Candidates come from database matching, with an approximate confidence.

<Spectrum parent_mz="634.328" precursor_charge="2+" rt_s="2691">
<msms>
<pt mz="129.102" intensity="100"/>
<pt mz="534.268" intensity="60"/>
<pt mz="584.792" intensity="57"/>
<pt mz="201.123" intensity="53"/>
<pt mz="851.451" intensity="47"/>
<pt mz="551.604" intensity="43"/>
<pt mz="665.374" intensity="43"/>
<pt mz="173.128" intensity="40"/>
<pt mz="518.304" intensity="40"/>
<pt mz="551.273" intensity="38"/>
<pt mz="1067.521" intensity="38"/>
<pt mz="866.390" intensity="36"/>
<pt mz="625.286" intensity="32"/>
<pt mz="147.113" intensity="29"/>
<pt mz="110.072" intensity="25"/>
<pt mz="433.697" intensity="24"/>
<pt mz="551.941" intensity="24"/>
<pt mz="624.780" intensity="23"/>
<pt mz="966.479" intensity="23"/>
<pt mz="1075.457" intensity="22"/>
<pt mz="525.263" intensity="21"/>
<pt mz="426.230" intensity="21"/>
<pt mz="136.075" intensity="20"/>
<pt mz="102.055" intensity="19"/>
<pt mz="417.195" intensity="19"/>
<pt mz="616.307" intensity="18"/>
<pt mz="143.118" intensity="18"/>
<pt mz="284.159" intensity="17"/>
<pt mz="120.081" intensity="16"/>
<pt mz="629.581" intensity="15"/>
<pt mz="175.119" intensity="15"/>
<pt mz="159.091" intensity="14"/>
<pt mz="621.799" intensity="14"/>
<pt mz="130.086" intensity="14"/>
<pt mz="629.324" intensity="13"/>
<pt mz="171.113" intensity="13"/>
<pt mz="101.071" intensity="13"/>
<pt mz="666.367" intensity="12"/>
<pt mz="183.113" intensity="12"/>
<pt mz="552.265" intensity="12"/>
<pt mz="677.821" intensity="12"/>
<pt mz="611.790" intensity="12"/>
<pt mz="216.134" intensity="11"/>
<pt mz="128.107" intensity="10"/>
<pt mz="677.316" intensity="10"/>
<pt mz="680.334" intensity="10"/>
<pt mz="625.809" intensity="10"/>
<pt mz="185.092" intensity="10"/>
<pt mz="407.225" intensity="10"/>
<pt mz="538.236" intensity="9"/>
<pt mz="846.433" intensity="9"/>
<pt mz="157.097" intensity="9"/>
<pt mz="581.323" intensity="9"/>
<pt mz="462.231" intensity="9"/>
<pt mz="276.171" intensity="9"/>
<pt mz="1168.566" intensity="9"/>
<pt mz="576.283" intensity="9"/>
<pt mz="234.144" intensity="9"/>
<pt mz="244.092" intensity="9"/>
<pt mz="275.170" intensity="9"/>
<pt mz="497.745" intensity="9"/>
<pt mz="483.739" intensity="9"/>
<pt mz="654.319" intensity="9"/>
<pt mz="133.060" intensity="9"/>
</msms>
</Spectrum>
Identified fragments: 147.113 = y1 +K; 518.304 = y4 +SQR; 665.374 = y5 +F; 851.451 = y6 +W; 426.230 = y6²⁺; 966.479 = y7 +D; 483.739 = y7²⁺; 1067.521 = y8 +T; 534.268 = y8²⁺; 1168.566 = y9 +T; 584.792 = y9²⁺; 201.123 = b2 +VT; 417.195 = b4 +TD; 129.102 = y1-H2O; 130.086 = y1-NH3; 525.263 = y8-H2O²⁺; 576.283 = y9-NH3²⁺; 183.113 = b2-H2O; 284.159 = b3-H2O; 552.265 = b9-H2O²⁺; 173.128 = a2; 625.809 = parent-NH3²⁺; 101.071 = Imm-Q; 120.081 = Imm-F; 159.091 = Imm-W
Peptide candidates: {"VTTDWFSQRK": "99%"}
Formula: C57H86N16O17; Bonds covered: 7 of 9; Protein match: E3 ubiquitin-protein ligase Arkadia (RNF111, Q6ZNA4); Precursor neutral mass: 1266.641 Da

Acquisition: Sample organism: Homo sapiens. Digestion was done with trypsin. MS/MS fragmentation: HCD.